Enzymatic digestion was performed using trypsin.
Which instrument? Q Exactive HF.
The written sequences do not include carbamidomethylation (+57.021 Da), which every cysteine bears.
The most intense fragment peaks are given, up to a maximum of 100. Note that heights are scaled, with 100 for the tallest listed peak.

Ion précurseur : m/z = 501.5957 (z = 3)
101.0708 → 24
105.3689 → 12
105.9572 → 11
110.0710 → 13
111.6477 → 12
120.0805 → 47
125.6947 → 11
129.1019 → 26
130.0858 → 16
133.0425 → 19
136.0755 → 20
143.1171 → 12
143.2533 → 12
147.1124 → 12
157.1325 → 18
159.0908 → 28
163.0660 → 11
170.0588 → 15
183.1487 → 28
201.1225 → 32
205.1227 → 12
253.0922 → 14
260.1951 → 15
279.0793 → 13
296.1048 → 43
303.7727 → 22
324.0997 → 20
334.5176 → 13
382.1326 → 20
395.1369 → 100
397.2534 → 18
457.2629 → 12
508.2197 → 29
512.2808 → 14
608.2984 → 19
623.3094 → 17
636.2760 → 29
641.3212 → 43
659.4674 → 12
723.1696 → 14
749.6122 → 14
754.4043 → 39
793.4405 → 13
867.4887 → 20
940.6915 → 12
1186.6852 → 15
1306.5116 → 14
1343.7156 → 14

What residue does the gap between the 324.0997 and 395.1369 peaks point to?
Between the peaks lies a gap of 71.0372, matching alanine (A), for which the residue mass is 71.0371.

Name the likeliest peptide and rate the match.
- CYALQILEDHLK, probability 99%

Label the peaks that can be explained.
y1 147.1124
y2 260.1951
y3 397.2534
y4 512.2808
y5 641.3212
y6 754.4043
y7 867.4887
b2 324.0997
b3 395.1369
b4 508.2197
b5 636.2760
y1-H2O 129.1019
y1-NH3 130.0858
y5-H2O 623.3094
a1 133.0425
a2 296.1048
internal DH 253.0922
internal EDH 382.1326
immonium Q 101.0708
immonium H 110.0710
immonium Y 136.0755

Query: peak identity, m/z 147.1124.
m/z 147.1124 is identified as y1, representing the last residue (K), charge 1+.